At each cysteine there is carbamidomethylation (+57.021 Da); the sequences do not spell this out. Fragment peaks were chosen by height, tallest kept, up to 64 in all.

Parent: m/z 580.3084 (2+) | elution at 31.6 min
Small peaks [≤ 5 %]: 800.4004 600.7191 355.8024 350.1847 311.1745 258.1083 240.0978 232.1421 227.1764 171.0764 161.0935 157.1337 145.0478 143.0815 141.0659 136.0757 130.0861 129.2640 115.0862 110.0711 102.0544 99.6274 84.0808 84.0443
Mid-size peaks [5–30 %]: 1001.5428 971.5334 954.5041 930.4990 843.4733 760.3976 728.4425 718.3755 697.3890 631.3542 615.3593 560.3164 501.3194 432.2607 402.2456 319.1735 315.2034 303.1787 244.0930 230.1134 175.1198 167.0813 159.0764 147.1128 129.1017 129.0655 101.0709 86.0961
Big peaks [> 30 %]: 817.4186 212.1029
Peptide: ASALGEAQLSGR
Estimated probability: 99%
PTMs: none
Monoisotopic mass: 1158.5993 Da
Precursor error: +2.5 ppm
Share of listed intensity explained: 61%
Cleavages seen: 10 of 11
Protein: WD domain, G-beta repeat-containing protein (TGME49_214200, S8ET28)
Species: Toxoplasma gondii
Measured neutral mass: 1158.602 Da
Interpreted peaks: 84.04 immonium E-H2O | 86.10 immonium L/I | 101.07 immonium Q | 102.05 immonium E | 141.07 b2-H2O | 159.08 b2 | 175.12 y1 | 212.10 b3-H2O | 230.11 b3 | 232.14 y2 | 240.10 internal GEA-H2O | 258.11 internal GEA | 319.17 y3 | 432.26 y4 | 560.32 y5 | 631.35 y6 | 760.40 y7 | 800.40 y8-NH3 | 817.42 y8 | 930.50 y9 | 1001.54 y10

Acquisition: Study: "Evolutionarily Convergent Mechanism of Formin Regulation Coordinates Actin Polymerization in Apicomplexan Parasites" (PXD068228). This one is from Toxoplasma gondii ME49. Sample details: strain: ME49; extract: in-gel tryptic digest. Enzymatic digestion was performed using trypsin. Which instrument? Orbitrap Eclipse.